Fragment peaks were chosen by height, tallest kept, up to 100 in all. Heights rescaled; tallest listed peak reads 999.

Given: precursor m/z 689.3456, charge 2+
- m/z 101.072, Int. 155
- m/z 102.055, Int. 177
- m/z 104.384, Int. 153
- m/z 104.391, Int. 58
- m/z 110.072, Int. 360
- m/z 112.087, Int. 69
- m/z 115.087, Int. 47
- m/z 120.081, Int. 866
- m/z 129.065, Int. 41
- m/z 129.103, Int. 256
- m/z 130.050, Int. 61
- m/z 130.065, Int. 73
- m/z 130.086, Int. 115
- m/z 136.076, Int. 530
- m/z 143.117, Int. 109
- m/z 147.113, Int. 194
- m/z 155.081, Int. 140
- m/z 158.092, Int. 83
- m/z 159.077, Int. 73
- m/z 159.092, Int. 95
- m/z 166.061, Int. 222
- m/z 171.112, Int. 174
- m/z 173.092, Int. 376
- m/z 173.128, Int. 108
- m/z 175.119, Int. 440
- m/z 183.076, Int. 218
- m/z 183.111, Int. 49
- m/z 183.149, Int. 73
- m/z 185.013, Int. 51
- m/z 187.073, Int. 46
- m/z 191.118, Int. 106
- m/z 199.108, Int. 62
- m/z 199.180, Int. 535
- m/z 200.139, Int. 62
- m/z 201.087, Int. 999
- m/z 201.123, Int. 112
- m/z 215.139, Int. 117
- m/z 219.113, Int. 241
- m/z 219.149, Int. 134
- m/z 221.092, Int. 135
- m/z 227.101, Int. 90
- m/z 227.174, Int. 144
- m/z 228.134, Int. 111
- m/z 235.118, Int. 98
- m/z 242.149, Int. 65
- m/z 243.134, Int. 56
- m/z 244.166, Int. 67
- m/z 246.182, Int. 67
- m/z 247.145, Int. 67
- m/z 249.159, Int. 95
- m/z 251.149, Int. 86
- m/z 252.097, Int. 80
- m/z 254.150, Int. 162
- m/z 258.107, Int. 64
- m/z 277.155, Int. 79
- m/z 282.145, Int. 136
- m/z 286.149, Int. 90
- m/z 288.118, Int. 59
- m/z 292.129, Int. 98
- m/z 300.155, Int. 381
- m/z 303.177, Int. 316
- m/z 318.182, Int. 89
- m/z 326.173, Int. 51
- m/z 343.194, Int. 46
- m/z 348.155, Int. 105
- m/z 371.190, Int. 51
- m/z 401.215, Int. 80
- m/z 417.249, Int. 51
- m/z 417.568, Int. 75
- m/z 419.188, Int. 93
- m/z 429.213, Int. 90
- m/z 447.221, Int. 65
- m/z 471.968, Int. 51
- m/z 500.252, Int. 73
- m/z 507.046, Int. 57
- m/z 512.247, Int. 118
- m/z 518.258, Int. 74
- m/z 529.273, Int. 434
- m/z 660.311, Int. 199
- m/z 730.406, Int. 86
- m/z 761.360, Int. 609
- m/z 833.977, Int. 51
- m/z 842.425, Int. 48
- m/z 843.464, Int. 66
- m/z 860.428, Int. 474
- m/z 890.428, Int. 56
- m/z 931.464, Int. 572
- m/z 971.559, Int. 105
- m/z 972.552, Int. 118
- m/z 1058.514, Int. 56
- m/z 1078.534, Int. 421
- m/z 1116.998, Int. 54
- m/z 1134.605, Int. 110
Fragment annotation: 175.119 y1 +R, 303.177 y2 +Q, 529.273 y4 +PE, 660.311 y5 +M, 761.360 y6 +T, 860.428 y7 +V, 931.464 y8 +A, 1078.534 y9 +F, 201.087 b2 +EA, 300.155 b3 +V, 447.221 b4 +F, 518.258 b5 +A, 158.092 y1-NH3, 286.149 y2-NH3, 512.247 y4-NH3, 842.425 y7-H2O, 183.076 b2-H2O, 282.145 b3-H2O, 429.213 b4-H2O, 500.252 b5-H2O, 102.055 a1, 173.092 a2, 143.117 AV-CO internal, 171.112 AV internal, 173.128 VT-CO internal, 183.111 VT-H2O internal, 191.118 FA-CO internal, 199.108 PE-CO internal, 201.123 VT internal, 219.113 FA internal, 219.149 VF-CO internal, 227.101 PE internal, 247.145 VF internal, 258.107 EQ internal, 318.182 AVF internal, 417.249 VFAV internal, 101.072 immonium Q, 112.087 immonium R-NH3, 120.081 immonium F
Peptide call: EAVFAVTMPEQR
Match confidence: 99%
Runners-up: none
PTMs: none
Formula: C60H96N16O19S
Backbone bonds with an ion: 9 of 11
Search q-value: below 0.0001
Taxon: Bordetella bronchiseptica
Neutral mass: 1376.677 Da

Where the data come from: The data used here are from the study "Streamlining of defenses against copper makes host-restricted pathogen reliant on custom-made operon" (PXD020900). The sample derives from Bordetella bronchiseptica. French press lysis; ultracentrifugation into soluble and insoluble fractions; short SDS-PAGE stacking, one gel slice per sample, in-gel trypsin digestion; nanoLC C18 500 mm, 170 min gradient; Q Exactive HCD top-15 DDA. Recorded for this sample: material: cells; medium: Stainer-Scholte medium. The sample was digested using trypsin. Recorded on Q Exactive.